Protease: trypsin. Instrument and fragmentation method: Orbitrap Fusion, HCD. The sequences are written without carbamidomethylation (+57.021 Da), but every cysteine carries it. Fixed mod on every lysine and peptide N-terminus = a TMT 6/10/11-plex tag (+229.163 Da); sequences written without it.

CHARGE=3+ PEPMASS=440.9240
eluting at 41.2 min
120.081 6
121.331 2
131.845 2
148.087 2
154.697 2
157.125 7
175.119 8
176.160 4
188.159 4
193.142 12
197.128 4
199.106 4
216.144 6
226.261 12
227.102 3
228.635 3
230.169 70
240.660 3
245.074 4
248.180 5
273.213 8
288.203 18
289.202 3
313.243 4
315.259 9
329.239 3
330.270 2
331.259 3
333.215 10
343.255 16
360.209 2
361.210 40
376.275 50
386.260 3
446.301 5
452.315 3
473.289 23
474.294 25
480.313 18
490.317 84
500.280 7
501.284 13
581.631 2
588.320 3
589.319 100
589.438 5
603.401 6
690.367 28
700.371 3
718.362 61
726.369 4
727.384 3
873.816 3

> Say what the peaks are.
230.169: cleaved tag
245.074: internal DE
333.215: a1
361.210: b1
376.275: y1
446.301: a2
473.289: y2-NH3
474.294: b2
490.317: y2
589.319: b3
603.401: y3
690.367: a4
718.362: b4

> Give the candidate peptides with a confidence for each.
MIDELNK (98%)

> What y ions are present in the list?
y1, y2 and y3.